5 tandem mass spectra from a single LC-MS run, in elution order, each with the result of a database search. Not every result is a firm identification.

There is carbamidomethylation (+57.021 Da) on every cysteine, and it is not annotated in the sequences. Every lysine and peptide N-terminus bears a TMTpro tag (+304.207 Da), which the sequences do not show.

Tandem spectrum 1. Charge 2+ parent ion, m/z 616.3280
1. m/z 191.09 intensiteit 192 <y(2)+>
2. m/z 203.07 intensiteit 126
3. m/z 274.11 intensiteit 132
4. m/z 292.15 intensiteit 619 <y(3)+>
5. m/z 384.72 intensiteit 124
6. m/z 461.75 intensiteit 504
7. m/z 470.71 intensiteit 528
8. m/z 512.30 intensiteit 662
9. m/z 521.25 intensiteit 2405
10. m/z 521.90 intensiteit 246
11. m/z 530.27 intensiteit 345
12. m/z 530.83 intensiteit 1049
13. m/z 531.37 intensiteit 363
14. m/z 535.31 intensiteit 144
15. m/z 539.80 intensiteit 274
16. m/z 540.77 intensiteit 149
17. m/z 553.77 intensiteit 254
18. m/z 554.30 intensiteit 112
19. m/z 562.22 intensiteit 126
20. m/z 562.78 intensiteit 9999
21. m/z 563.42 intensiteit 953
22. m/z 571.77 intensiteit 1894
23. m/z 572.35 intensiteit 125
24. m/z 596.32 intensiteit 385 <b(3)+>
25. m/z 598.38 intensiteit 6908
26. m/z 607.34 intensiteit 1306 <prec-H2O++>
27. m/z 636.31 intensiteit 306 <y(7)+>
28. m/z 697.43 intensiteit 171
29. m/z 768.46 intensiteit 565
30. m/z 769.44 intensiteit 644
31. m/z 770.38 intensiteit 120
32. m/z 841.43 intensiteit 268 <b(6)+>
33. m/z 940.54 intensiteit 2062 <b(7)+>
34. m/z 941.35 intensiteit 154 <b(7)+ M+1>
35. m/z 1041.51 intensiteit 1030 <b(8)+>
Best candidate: GYATGSVTTA
Reliability: 90%
Competing matches: none
Error: -0.2 ppm | Bonds covered: 4 of 9 | Residues whose order the peaks leave open: G1-A3, T4-S6, T9-A10

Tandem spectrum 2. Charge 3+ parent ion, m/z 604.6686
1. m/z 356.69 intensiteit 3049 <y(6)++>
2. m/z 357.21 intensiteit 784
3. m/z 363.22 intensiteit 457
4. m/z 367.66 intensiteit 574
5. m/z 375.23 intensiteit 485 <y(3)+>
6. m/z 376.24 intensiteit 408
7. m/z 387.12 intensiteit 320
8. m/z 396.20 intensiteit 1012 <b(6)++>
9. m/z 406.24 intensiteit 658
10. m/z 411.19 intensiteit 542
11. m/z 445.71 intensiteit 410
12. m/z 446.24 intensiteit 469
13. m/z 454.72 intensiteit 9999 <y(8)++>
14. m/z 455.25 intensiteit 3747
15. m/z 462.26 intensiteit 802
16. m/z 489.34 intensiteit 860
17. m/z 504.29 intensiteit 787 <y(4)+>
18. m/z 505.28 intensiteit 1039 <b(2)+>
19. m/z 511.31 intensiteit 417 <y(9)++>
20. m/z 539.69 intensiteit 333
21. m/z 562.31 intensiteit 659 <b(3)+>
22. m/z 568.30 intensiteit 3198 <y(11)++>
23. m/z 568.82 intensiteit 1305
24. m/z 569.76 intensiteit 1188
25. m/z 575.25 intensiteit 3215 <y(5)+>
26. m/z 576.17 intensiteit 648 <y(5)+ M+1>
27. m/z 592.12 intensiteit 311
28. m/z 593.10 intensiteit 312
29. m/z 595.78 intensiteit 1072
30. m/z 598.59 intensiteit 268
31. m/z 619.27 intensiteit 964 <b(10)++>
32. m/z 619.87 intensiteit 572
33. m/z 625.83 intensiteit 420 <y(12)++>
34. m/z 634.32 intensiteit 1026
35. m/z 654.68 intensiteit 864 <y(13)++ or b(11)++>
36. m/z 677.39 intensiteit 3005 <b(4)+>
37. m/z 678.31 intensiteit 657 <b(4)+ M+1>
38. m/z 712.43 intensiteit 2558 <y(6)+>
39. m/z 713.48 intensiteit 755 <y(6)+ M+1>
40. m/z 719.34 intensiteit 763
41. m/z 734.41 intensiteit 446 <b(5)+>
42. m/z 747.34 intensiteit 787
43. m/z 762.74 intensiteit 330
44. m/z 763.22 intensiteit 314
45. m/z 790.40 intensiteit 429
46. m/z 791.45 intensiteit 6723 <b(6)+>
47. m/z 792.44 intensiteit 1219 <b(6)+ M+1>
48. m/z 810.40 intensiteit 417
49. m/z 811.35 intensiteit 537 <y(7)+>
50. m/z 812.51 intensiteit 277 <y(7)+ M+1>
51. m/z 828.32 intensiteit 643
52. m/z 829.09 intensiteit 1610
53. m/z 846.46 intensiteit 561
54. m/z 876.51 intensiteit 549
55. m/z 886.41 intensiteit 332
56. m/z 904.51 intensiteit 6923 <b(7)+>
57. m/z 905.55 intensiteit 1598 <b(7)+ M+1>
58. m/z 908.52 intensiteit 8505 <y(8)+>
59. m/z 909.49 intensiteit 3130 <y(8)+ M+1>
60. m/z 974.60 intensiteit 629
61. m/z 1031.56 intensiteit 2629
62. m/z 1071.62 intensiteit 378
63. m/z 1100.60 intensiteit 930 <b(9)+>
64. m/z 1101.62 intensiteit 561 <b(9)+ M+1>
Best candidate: TVGN(deam)GGLPVHAESLR
Reliability: 99%
Competing matches: none
Error: -1.2 ppm | Bonds covered: 11 of 14 | Residues whose order the peaks leave open: T1-V2, S13-R15

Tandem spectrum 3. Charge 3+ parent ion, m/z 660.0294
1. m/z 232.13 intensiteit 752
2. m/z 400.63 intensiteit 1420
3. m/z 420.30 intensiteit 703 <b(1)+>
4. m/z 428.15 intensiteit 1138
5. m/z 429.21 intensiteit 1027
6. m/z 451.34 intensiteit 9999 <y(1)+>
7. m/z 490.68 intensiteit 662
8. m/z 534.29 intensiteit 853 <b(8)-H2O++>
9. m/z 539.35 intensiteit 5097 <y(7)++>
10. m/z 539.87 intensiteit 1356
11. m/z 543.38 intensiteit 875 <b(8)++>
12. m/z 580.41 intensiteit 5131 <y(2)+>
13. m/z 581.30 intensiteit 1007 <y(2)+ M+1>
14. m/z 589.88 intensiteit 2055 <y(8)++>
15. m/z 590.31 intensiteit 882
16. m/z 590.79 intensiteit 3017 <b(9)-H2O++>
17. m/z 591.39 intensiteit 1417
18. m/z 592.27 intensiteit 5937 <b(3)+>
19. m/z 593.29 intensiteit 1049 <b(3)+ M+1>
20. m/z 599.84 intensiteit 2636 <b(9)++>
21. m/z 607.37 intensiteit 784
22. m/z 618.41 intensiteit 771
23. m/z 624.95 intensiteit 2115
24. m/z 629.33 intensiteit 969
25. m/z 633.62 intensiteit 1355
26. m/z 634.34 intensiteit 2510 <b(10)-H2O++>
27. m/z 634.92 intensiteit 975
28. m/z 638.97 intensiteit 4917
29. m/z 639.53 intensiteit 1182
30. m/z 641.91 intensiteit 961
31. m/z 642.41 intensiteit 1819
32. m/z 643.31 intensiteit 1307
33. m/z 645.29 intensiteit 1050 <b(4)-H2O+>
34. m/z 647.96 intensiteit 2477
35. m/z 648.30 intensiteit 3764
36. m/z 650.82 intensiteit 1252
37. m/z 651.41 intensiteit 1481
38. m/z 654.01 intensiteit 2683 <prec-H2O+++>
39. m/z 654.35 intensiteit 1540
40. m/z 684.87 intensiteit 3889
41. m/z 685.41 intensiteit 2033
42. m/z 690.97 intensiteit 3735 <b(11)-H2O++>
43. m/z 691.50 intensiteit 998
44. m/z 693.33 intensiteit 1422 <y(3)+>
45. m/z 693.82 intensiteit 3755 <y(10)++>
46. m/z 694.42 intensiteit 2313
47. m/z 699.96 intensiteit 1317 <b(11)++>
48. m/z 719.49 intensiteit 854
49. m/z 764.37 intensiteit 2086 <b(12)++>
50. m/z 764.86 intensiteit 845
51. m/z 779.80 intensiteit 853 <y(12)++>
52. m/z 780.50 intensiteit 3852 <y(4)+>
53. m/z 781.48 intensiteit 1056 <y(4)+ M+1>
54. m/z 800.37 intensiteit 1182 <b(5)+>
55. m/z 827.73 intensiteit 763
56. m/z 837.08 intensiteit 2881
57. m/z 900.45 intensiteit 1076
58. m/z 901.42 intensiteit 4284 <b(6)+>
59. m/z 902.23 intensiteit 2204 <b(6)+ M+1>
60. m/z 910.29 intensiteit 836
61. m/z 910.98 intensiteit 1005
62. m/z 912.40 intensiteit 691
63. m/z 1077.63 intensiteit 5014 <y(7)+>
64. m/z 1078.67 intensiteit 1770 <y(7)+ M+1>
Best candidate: DGN(deam)AHTPSLSLEK
Reliability: 90%
Competing matches: none
Error: -0.0 ppm | Bonds covered: 9 of 12 | Residues whose order the peaks leave open: G2-N3, A4-H5, P7-S8

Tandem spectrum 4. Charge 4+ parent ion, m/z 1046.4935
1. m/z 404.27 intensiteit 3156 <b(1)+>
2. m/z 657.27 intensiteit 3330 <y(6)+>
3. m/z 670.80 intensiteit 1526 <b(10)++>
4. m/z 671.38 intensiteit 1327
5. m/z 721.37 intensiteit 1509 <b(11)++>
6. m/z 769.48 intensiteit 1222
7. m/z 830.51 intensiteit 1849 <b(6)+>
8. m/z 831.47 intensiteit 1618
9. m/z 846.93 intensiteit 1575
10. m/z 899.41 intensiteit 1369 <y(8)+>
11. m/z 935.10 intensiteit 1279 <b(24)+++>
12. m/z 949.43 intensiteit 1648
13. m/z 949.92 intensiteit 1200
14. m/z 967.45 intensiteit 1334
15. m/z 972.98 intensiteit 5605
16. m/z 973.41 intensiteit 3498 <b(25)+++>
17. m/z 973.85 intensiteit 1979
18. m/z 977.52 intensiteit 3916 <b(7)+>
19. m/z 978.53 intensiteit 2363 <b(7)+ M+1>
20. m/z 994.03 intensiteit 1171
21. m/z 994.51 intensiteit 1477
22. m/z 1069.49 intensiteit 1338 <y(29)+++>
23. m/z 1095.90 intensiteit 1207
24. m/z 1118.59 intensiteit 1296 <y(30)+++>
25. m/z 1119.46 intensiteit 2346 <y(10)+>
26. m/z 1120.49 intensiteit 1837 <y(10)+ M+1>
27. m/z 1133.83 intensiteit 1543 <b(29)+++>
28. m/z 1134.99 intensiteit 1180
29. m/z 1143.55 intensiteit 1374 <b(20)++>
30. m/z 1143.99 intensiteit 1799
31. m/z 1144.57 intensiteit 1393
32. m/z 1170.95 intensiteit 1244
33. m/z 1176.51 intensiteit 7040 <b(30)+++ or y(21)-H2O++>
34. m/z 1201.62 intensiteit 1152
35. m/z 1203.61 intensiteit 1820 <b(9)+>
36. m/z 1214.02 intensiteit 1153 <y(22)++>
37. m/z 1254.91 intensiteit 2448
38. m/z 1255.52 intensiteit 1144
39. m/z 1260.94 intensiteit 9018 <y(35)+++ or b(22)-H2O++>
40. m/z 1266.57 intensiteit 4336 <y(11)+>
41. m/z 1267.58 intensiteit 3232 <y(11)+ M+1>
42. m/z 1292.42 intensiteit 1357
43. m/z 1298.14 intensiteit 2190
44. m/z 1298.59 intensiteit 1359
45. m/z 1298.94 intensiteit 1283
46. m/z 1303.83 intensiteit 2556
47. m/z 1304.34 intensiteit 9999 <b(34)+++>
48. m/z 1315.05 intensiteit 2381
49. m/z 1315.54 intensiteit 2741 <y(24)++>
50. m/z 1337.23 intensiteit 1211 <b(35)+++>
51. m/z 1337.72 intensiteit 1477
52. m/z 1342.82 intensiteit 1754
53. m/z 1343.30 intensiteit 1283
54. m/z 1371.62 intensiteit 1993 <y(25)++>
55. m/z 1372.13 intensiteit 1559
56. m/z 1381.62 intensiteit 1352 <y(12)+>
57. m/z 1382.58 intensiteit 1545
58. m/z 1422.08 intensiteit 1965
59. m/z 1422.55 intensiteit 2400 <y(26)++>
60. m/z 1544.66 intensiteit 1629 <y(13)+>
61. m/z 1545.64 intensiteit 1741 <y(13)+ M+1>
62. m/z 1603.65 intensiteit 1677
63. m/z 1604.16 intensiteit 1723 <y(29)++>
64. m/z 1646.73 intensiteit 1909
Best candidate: VPSGGQFPEHTITTGTAGQDN(deam)HTYDFGYNQPNGDVR
Reliability: 40%
Competing matches: VPSGGQFPEHTITTGTAGQDNHTYDFGYN(deam)QPNGDVR, 15%; VPSGGQFPEHTITTGTAGQDNHTYDFGYNQPN(deam)GDVR, 10%; VPSGGQFPEHTITTGTAGQDNHTYDFGYNQPNGDVR picked at isotope +1, 10%

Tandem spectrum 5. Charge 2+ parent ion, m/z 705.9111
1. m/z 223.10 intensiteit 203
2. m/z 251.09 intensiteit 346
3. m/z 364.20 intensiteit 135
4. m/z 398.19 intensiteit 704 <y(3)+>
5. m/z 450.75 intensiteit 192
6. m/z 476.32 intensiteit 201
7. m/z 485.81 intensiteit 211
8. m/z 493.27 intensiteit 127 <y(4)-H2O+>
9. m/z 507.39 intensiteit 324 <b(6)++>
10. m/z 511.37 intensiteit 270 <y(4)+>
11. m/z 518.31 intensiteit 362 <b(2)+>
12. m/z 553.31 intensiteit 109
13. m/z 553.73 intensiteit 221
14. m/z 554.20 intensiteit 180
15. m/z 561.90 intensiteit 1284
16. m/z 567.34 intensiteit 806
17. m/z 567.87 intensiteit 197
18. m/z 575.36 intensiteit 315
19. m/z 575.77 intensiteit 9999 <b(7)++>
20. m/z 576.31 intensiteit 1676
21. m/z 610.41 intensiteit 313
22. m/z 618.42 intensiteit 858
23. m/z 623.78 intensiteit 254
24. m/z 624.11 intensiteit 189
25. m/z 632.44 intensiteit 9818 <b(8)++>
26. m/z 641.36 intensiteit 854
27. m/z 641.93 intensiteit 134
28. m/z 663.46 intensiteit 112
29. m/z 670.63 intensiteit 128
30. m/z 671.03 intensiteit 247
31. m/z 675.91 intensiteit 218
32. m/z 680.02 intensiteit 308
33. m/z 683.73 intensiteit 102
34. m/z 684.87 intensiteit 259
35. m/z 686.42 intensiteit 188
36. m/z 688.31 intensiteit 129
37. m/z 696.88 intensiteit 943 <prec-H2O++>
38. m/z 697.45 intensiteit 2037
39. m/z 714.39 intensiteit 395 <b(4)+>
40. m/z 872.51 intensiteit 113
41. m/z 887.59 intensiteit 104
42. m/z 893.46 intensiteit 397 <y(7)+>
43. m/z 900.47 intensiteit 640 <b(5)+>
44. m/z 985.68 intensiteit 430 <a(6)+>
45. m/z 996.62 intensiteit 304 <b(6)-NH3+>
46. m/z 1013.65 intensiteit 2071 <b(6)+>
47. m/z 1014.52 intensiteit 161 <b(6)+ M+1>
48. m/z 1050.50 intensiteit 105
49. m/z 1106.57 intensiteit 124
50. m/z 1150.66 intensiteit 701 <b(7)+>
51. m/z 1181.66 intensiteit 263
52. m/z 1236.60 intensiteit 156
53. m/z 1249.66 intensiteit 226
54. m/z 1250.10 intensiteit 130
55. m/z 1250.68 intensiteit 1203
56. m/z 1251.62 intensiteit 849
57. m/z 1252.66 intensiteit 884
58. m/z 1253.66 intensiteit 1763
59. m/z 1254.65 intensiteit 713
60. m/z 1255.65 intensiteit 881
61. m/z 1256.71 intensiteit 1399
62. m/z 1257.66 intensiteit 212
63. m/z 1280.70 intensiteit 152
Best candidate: GRPVWLHIE
Reliability: 99%
Competing matches: none
Error: -2.0 ppm | Bonds covered: 6 of 8 | Residues whose order the peaks leave open: G1-R2, P3-V4

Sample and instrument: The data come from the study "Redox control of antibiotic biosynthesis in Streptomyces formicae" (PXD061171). The biological source of the sample is Streptomyces formicae. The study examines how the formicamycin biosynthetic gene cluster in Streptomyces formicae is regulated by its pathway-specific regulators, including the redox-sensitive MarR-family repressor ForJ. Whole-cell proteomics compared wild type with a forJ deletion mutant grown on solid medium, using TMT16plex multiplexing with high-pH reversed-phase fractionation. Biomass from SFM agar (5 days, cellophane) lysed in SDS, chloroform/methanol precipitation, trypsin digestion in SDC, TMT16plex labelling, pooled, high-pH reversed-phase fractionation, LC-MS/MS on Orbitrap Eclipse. The digestion used trypsin. Tandem mass spectra were obtained on Orbitrap Eclipse by means of CID fragmentation. Fragment m/z values are accurate only to about 0.5.